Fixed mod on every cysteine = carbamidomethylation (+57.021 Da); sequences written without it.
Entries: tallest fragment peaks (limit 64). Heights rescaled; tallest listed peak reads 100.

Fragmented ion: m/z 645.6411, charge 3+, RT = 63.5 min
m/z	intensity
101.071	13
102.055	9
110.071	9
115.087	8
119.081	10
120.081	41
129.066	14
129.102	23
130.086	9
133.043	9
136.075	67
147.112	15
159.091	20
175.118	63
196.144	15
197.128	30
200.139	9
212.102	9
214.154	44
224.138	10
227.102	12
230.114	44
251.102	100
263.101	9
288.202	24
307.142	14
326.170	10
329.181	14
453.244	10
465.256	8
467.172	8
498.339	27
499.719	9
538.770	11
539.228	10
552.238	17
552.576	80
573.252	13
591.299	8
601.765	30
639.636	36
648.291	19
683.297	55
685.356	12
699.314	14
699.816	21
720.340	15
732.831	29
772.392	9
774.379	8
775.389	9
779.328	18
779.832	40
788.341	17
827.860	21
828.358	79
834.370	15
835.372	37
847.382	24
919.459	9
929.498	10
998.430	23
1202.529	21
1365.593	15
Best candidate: QITQVYGFYDECQRK
Estimated probability: 0.99
Modified residues: only the fixed ones | Calculated monoisotopic mass: 1933.8992 Da | Share of listed intensity explained: 43% | Source protein: Serine/threonine-protein phosphatase (AXG93_3218s1140, A0A176WJC1) | Position in protein: 115-129 | Measured neutral mass: 1933.901 Da
Interpreted peaks:
* 147.112 = y1
* 591.299 = y4
* 720.340 = y5
* 835.372 = y6
* 998.430 = y7
* 499.719 = y7++
* 573.252 = y8++
* 1202.529 = y9
* 601.765 = y9++
* 1365.593 = y10
* 683.297 = y10++
* 732.831 = y11++
* 847.382 = y13++
* 129.102 = y1-H2O
* 130.086 = y1-NH3
* 788.341 = y12-NH3++
* 224.138 = b2-H2O
* 326.170 = b3-NH3
* 453.244 = b4-H2O
* 772.392 = b7-H2O
* 919.459 = b8-H2O
* 101.071 = a1
* 214.154 = a2
* 639.636 = precursor-H2O+++
* 329.181 = int TQV
* 102.055 = Imm-E
* 120.081 = Imm-F
* 133.043 = Imm-C(cam)
* 136.075 = Imm-Y

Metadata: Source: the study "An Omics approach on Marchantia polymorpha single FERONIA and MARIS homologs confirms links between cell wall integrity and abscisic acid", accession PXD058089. The sample analysed here came from Marchantia polymorpha. The sample: run type: fraction series; material: thallus with rhizoids; pooled conditions: Tak-1, Tak-2, Mpfer-1, Mpmri-1; extract: strong cation exchange fractionation; fraction: SCX fraction 8. Enzyme used for proteolysis: trypsin. Spectra were recorded on Q Exactive Plus using HCD fragmentation.